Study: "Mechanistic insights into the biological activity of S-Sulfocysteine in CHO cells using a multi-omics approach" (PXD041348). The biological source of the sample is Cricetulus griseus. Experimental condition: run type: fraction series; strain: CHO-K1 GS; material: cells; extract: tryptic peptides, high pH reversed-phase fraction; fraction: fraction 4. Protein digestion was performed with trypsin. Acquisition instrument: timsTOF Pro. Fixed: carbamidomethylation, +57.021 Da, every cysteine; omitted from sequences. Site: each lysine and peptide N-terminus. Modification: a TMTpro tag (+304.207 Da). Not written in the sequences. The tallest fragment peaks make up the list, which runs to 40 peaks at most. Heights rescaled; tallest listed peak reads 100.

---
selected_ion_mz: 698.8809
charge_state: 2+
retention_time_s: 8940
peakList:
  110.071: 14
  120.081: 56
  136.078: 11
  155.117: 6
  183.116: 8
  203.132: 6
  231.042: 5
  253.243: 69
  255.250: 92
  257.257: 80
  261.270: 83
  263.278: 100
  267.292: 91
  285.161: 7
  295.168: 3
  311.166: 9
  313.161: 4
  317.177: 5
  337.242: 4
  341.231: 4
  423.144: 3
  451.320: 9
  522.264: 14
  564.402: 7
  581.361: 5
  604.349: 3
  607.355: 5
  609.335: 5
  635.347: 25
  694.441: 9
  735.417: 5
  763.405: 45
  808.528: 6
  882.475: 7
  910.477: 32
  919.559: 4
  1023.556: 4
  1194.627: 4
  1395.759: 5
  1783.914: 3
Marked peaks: 120.08 imm. F | 763.41 b4+ | 910.48 b5+ | 635.35 b3+ | 522.26 b2+ | 882.48 a5+ | 317.18 y3+ | 607.36 a3+ | 1194.63 b8+ | 1023.56 b6+
Best hit: CGLQFLGNIA
Estimated probability: 0.99
Error: -2.3 ppm | Explained intensity: 23% | Bonds covered: 7 of 9 | From protein: Ataxin-10 (Atxn10, A0A9J7F631) | Position in protein: 134-143 | Taxon: Cricetulus griseus | Measured neutral mass: 1395.747 Da | Cleavage: one end was not made by the enzyme